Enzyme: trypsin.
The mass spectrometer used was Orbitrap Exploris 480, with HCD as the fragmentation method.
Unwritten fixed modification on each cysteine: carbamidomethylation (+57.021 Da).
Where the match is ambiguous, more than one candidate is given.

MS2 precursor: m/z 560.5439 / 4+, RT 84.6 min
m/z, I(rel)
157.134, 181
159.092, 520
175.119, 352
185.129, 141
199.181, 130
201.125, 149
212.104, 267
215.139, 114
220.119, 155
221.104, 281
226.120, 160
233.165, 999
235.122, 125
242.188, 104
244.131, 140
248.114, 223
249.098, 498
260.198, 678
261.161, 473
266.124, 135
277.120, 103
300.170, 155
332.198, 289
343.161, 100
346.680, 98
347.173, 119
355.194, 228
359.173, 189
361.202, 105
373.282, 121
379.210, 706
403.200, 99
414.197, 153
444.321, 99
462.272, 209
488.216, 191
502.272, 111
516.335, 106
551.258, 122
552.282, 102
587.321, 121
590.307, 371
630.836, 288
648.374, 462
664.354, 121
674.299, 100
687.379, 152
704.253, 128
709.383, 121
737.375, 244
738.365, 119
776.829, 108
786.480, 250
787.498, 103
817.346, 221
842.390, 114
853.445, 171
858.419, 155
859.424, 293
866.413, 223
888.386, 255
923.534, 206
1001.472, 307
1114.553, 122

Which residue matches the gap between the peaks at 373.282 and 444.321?
A gap of 71.039 fits alanine (A), residue mass 71.037.

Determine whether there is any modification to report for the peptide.
No modification to report.

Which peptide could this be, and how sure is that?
{"IQHPNFELSSYHNDIAILK": 0.99}

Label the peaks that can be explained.
379.210 b3; 260.198 y2; 590.307 b5; 630.836 y11 2+; 786.480 y7; 737.375 b6; 866.413 b7; 462.272 y8 2+; 923.534 y8; 488.216 int(PNFE); 359.173 int(PNF); 414.197 int(NDIA); 687.379 y12 2+; 373.282 y3; 709.383 a6; 587.321 y10 2+; 361.202 b3-H2O; 242.188 y2-H2O; 343.161 int(NDI); 444.321 y4